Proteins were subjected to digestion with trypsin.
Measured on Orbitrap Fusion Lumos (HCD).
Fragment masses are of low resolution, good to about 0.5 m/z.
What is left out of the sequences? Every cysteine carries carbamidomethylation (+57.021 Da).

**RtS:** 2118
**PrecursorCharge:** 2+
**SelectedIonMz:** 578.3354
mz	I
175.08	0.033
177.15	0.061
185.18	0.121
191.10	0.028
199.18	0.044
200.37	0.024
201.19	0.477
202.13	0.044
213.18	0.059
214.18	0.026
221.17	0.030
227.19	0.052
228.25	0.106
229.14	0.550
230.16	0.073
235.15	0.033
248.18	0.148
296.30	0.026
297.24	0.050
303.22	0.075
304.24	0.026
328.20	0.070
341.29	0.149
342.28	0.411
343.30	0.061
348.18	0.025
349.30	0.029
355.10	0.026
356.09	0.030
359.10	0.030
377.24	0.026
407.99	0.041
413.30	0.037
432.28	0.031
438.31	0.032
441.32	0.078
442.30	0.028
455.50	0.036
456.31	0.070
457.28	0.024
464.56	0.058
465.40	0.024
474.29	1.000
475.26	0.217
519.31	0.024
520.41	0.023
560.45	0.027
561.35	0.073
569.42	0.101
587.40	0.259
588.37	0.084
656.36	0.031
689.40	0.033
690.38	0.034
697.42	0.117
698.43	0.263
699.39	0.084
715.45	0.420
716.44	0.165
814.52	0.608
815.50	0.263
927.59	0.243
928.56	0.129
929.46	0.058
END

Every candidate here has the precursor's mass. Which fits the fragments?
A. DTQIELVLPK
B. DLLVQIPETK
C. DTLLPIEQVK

(B)
Matched b and y ions per candidate: 6 for A, 14 for B and 2 for C.

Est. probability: 0.99
Marked peaks: 201.19: a2+, 229.14: b2+, 248.18: y2+, 342.28: b3+, 377.24: y3+, 413.30: a4+, 441.32: b4+, 442.30: b4+ isotope, 456.31: y4-H2O+, 474.29: y4+, 475.26: y4+ isotope, 587.40: y5+, 588.37: y5+ isotope, 697.42: y6-H2O+, 698.43: y6-NH3+, 699.39: y6-NH3+ isotope, 715.45: y6+, 716.44: y6+ isotope, 814.52: y7+, 815.50: y7+ isotope, 927.59: y8+, 928.56: y8+ isotope